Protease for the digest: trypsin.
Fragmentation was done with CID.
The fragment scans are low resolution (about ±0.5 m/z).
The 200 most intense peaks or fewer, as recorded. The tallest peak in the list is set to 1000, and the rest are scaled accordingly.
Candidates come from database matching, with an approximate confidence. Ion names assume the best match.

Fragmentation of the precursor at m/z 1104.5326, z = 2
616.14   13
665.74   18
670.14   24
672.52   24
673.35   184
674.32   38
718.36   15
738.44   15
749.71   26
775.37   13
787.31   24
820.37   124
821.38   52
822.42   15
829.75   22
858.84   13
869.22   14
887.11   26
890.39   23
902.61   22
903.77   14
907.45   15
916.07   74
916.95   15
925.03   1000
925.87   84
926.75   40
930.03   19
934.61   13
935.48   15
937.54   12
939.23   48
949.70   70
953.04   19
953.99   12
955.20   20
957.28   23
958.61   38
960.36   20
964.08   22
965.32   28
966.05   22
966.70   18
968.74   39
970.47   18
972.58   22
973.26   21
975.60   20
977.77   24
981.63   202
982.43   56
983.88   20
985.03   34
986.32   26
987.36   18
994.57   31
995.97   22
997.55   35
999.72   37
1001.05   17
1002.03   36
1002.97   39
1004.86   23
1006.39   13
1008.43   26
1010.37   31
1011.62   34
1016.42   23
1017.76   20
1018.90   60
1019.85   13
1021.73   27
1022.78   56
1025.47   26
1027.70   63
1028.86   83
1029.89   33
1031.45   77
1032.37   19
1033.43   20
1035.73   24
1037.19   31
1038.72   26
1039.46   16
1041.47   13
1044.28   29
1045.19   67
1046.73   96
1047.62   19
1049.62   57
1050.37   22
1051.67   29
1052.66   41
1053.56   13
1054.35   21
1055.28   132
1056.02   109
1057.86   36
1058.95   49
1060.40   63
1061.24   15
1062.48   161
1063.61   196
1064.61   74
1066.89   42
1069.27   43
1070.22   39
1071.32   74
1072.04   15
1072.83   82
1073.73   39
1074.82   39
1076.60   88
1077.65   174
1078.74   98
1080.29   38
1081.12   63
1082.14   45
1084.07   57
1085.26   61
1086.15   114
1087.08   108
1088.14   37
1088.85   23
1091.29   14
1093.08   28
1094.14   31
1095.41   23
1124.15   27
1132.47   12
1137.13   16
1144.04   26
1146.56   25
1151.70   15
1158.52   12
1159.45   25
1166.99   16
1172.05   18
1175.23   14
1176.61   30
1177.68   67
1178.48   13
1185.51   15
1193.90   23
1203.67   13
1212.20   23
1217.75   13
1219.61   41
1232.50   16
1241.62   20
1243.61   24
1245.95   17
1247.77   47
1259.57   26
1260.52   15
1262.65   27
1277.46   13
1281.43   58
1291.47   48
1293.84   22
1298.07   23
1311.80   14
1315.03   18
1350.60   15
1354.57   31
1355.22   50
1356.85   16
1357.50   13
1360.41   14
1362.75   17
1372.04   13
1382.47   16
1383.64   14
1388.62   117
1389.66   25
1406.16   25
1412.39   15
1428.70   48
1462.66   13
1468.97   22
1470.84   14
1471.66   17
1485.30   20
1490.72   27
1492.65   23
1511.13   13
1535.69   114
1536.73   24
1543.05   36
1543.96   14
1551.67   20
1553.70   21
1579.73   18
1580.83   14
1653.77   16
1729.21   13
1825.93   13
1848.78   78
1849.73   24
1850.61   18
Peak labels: y5 673.35; y5+i 674.32; y6 820.37; y6+i 821.38; y16²⁺ 925.03; y17²⁺ 981.63; b10 1031.45; b10+i 1032.37; y8 1062.48; b11 1146.56; b12 1259.57; b12+i 1260.52; b13 1388.62; b13+i 1389.66; y12 1492.65; b14 1535.69; b14+i 1536.73; y16 1848.78; y16+i 1849.73
Proposed peptide: FVIPGDSSDLDLEFPQC(+57.02)LR
ID confidence: good
Also possible: none in contention
Modifications: carbamidomethylation on C17
Chemical formula: C98H150N24O32S
Calculated monoisotopic mass: 2207.0569 Da
Explained intensity: 28%
Cleavages seen: 8 of 18